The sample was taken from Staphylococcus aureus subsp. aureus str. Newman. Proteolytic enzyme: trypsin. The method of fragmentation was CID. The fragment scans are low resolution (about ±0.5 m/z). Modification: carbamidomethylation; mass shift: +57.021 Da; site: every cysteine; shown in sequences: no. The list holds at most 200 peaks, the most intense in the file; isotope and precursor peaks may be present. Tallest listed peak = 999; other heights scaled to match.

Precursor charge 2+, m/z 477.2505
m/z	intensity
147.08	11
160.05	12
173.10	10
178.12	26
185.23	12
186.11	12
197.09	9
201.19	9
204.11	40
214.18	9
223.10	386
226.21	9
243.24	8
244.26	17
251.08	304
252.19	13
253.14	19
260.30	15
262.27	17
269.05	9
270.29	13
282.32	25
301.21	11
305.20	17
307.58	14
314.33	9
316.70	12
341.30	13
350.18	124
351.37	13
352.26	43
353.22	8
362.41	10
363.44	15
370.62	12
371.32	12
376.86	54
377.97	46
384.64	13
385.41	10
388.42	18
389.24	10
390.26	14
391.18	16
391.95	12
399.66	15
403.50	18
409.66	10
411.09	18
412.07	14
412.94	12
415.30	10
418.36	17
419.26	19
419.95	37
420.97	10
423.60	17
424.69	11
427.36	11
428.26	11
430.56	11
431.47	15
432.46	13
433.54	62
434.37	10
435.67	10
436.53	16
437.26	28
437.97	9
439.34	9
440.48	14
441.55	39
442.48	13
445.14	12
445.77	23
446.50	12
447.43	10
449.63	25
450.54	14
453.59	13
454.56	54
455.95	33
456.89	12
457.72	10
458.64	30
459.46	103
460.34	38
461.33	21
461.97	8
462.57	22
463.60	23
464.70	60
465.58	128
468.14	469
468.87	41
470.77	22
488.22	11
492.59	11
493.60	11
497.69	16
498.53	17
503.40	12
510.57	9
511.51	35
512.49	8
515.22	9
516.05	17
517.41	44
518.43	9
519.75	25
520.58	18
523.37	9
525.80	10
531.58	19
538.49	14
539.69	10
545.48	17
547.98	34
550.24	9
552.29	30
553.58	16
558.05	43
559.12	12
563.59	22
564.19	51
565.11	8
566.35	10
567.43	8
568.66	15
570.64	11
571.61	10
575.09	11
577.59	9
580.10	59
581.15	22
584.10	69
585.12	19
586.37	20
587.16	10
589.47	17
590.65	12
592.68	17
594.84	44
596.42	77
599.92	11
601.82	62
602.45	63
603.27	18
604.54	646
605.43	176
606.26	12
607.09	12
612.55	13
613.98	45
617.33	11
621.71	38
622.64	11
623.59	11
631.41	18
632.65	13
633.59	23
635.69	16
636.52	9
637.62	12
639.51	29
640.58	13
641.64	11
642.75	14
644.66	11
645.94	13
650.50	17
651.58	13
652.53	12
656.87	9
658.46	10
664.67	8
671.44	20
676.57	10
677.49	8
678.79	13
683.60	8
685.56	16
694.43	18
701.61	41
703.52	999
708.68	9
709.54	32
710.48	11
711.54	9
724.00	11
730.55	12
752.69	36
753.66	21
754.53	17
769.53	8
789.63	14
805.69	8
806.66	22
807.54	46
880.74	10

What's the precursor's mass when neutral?
M = (m/z − 1.00728) × 2 = 952.486 Da.

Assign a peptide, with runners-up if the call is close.
1. SYVSEQIK: high

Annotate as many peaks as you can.
703.52 y_6; 604.54 y_5; 468.14 precursor-H2O²⁺; 223.10 a_2; 251.08 b_2; 605.43 y_5 iso1; 350.18 b_3; 807.54 b_7; 517.41 y_4; 437.26 b_4; 351.37 b_3 iso1; 518.43 y_4 iso1

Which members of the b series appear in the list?
b2, b3, b4 and b7.

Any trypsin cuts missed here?
No.

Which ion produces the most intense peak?
m/z 703.52: y_6, the last 6 residues (VSEQIK), charge 1+.

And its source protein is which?
YhaN AAA domain-containing protein (NWMN_1735, A0A0H3K8Z9), residues 371 to 378.